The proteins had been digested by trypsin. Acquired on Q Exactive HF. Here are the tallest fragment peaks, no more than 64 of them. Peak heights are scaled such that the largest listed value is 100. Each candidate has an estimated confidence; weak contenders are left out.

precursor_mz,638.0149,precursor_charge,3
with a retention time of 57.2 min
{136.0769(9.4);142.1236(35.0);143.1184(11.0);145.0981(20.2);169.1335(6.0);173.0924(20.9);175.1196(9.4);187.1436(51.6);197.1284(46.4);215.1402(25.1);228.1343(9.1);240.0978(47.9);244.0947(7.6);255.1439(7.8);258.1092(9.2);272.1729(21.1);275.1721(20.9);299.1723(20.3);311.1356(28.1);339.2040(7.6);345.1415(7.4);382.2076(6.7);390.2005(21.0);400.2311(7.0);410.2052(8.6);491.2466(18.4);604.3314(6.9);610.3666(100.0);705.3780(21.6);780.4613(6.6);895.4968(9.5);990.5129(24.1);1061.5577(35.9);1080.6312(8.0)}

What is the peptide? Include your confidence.
EQAVQLYGKDAVPLQPR (very strong)

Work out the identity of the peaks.
y1 175.1196, y2 272.1729, y3 400.2311, y5 610.3666, y7 780.4613, y8 895.4968, y10 1080.6312, b2 258.1092, y2-NH3 255.1439, b2-H2O 240.0978, b3-H2O 311.1356, b4-H2O 410.2052, int(QAV) 299.1723, int(PLQ) 339.2040, immonium Y 136.0769
Probably mixed in: ITAGDLTLTDGAK [z=2] - b2 215.1402, y3 275.1721, y4 390.2005, y5 491.2466, y6 604.3314, y7 705.3780, y10 990.5129